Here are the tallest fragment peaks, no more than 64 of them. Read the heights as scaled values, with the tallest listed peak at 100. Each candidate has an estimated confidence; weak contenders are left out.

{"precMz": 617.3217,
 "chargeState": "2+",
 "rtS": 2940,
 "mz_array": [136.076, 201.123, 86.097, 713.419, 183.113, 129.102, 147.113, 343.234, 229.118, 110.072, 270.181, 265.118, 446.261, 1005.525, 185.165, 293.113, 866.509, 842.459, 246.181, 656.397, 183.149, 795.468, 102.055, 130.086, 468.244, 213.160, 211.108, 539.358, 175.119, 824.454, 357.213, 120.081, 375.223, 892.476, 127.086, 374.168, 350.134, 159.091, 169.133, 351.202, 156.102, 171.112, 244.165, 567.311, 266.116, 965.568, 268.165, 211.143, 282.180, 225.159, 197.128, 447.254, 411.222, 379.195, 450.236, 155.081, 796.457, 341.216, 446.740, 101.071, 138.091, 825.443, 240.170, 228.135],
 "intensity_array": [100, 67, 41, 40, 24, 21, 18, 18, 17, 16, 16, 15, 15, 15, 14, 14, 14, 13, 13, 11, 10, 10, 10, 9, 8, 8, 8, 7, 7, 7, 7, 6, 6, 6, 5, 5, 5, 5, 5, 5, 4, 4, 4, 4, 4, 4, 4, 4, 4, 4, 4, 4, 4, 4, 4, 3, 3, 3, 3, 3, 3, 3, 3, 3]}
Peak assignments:
147.113,y(1) +K
246.181,y(2) +V
375.223,y(3) +E
446.261,y(4) +A
656.397,y(6) +PI
713.419,y(7) +G
357.213,y(7)²⁺
842.459,y(8) +E
1005.525,y(9) +Y
229.118,b(2) +EV
129.102,y(1)-H2O
130.086,y(1)-NH3
824.454,y(8)-H2O
211.108,b(2)-H2O
374.168,b(3)-H2O
102.055,a(1)
201.123,a(2)
127.086,GP-CO internal
155.081,GP internal
183.149,PI-CO internal
211.143,PI internal
265.118,YE-CO internal
268.165,GPI internal
282.180,PIA internal
293.113,YE internal
350.134,YEG internal
411.222,PIAE internal
86.097,L/I immonium
136.076,Y immonium
Top hit: EVYEGPIAEVK
Probability: 99%
Alternative assignments: n/a
Molecular formula: C56H88N12O19 | Bond coverage: 8 of 10 | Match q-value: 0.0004 | Measured neutral mass: 1232.629 Da | Order not shown by the fragments: E1-V2, P6-I7

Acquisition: Sample from Dreissena polymorpha. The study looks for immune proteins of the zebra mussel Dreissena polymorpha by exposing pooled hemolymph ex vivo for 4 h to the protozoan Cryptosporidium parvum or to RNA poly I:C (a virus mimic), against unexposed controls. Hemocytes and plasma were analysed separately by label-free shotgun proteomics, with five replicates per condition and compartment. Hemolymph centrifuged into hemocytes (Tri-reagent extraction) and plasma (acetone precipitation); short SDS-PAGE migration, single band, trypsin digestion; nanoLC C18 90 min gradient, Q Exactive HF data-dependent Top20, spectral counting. Digest: trypsin. Data acquired on Q Exactive HF.